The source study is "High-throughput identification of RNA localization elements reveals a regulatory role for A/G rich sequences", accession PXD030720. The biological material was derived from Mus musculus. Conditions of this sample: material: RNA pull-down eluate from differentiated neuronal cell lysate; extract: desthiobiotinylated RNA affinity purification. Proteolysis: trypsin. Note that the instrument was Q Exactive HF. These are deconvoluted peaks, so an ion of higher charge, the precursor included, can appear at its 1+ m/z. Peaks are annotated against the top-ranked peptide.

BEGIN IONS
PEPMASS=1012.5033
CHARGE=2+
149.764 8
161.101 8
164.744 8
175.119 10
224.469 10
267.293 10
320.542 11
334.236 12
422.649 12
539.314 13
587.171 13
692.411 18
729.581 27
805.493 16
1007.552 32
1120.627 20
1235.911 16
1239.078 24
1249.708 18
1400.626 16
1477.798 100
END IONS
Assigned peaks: y1 (175.12), y6 (692.41), y7 (805.49), y9 (1007.55), y10 (1120.63), y14 (1477.80)
Proposed peptide: DSQSEGTAQLDSIGFSIIR
Reliability: good, 90%
Modified residues: none | Cleavages seen: 6 of 18 | Protein: Rho GTPase-activating protein 26 (Arhgap26, Q6ZQ82) | Location: 376-394 | Precursor neutral mass: 2022.992 Da | Order taken from the database: D1-E5, G6-Q9, D11-S12, G14-I18